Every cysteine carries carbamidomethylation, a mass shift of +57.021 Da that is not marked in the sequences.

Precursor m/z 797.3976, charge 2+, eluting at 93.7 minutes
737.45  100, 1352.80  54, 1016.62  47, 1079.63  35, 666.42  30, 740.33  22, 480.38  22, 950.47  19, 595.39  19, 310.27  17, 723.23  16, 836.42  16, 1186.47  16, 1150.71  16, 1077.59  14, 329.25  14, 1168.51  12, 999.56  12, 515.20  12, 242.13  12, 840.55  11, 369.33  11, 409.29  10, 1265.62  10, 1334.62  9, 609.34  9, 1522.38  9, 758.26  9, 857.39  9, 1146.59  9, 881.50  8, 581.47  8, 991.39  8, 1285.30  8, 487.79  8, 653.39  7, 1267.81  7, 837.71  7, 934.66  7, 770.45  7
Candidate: LQSDAENVAADAVYK (confident)
PTMs: none
Precursor mass error: +7.8 ppm
Bonds covered: 12 of 14
Observed mass: 1592.781 Da
Residues the ladder does not order: L1-Q2, Y14-K15
Peaks accounted for: 310.27 -> y2+ | 409.29 -> y3+ | 480.38 -> y4+ | 595.39 -> y5+ | 666.42 -> y6+ | 737.45 -> y7+ | 369.33 -> y7++ | 836.42 -> y8+ | 950.47 -> y9+ | 1079.63 -> y10+ | 1150.71 -> y11+ | 1265.62 -> y12+ | 1352.80 -> y13+ | 242.13 -> b2+ | 329.25 -> b3+ | 515.20 -> b5+ | 758.26 -> b7+ | 857.39 -> b8+ | 999.56 -> b10+ | 1334.62 -> y13-H2O+ | 740.33 -> b7-H2O+ | 1168.51 -> b12-NH3+ | 1267.81 -> b13-NH3+

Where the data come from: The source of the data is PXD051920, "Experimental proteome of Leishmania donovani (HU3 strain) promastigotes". Origin (species): Leishmania donovani. The sample: strain: HU3; material: promastigote cells; time: mid-logarithmic growth phase; medium: RPMI with 10% fetal bovine serum and hemin. The proteins were cleaved with trypsin. Data acquired on LTQ Orbitrap Velos. Fragments were measured at unit resolution, so match them within 0.5 m/z.